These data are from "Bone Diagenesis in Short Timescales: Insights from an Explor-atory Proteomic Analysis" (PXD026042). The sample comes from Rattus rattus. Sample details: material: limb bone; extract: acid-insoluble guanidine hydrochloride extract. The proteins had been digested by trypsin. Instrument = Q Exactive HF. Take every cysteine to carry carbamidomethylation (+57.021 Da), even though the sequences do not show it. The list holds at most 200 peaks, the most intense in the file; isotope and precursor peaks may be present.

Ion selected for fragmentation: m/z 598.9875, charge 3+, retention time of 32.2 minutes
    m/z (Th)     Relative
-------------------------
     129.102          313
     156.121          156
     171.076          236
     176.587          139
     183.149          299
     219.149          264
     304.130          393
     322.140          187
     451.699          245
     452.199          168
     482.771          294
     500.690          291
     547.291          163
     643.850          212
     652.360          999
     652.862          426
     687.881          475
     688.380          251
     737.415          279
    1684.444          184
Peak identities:
  482.771 y8(2+)
  547.291 y9(2+) +E
  652.360 y11(2+) +PL
  687.881 y12(2+) +A
  737.415 y13(2+) +V
  322.140 b3 +SSF
  643.850 y11-NH3(2+)
  304.130 b3-H2O
  652.862 y11(2+) isotope
  688.380 y12(2+) isotope
Possible sequences:
#1 SSFVAPLEKSYGTRPR: probable
PTMs: none | Calculated monoisotopic mass: 1793.9424 Da | Precursor mass error: -1.0 ppm | Intensity explained: 62% | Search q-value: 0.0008 | Order not shown by the fragments: S1-F3, P6-L7, K9-R16